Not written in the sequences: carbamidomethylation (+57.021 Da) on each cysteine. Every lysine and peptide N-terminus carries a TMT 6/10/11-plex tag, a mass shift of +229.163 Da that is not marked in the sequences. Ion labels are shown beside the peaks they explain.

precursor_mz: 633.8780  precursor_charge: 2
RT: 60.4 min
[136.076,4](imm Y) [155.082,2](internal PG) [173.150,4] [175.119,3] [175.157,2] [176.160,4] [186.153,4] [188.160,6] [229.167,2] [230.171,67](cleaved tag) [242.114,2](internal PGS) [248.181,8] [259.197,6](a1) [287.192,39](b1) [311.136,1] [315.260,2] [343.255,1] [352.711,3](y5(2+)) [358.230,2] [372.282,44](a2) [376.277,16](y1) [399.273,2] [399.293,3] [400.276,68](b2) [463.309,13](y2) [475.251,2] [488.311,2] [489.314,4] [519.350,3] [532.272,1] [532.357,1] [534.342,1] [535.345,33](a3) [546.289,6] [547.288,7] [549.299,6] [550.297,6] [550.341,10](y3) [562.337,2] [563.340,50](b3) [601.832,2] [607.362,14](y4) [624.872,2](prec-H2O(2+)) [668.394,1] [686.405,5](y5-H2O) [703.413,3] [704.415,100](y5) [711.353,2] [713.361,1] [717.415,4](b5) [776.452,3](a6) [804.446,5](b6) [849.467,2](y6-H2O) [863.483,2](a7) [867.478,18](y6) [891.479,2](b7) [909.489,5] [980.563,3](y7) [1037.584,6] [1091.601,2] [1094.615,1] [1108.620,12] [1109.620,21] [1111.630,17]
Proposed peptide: GLYPGSSK
How sure: 0.99
Modified residues: only the fixed ones | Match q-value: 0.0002 | Source protein: Plakophilin-4 (Pkp4, Q68FH0) | Location: 1081-1088 | Protein's organism: Mus musculus | Neutral mass: 1265.741 Da

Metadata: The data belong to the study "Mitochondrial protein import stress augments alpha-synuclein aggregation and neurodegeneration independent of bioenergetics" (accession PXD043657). Sample species: Mus musculus. The peptides result from digestion with trypsin. Instrument of acquisition: Orbitrap Fusion Lumos.